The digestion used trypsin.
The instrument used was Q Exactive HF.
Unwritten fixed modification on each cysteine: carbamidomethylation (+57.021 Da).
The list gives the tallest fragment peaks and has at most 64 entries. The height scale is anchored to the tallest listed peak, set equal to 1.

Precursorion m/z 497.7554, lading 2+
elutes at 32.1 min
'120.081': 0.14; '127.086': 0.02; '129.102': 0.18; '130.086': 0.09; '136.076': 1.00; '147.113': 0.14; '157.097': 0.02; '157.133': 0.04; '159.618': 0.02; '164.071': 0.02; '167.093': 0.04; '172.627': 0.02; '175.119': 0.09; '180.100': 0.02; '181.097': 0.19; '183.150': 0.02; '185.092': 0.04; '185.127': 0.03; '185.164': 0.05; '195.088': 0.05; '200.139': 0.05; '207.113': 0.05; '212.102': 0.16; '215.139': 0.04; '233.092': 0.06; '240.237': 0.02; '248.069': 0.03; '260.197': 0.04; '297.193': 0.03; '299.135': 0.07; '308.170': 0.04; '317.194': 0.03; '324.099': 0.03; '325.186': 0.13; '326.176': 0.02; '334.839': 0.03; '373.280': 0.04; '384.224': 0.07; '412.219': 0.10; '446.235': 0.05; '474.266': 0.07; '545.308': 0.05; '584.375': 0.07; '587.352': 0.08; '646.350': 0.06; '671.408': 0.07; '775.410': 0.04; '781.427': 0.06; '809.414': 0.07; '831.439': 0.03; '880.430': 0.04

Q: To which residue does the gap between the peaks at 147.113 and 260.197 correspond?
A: Between the peaks lies a gap of 113.084, matching leucine or isoleucine (L/I), for which the residue mass is 113.084.

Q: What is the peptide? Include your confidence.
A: YCSPNIIK
Certainty: 0.99

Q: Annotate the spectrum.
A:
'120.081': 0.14 ?; '127.086': 0.02 ?; '129.102': 0.18 y1-H2O; '130.086': 0.09 y1-NH3; '136.076': 1.00 imm. Y; '147.113': 0.14 y1; '157.097': 0.02 ?; '157.133': 0.04 ?; '159.618': 0.02 ?; '164.071': 0.02 ?; '167.093': 0.04 ?; '172.627': 0.02 ?; '175.119': 0.09 ?; '180.100': 0.02 ?; '181.097': 0.19 ?; '183.150': 0.02 ?; '185.092': 0.04 ?; '185.127': 0.03 ?; '185.164': 0.05 ?; '195.088': 0.05 ?; '200.139': 0.05 ?; '207.113': 0.05 ?; '212.102': 0.16 ?; '215.139': 0.04 ?; '233.092': 0.06 ?; '240.237': 0.02 ?; '248.069': 0.03 ?; '260.197': 0.04 y2; '297.193': 0.03 ?; '299.135': 0.07 internal-SPN; '308.170': 0.04 ?; '317.194': 0.03 ?; '324.099': 0.03 b2; '325.186': 0.13 internal-PNI; '326.176': 0.02 ?; '334.839': 0.03 ?; '373.280': 0.04 y3; '384.224': 0.07 ?; '412.219': 0.10 internal-SPNI; '446.235': 0.05 ?; '474.266': 0.07 ?; '545.308': 0.05 ?; '584.375': 0.07 y5; '587.352': 0.08 ?; '646.350': 0.06 ?; '671.408': 0.07 y6; '775.410': 0.04 ?; '781.427': 0.06 ?; '809.414': 0.07 ?; '831.439': 0.03 y7; '880.430': 0.04 ?

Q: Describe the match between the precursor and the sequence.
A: The deviation from the calculated m/z of 497.7550 is +0.9 ppm.

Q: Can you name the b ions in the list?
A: b2.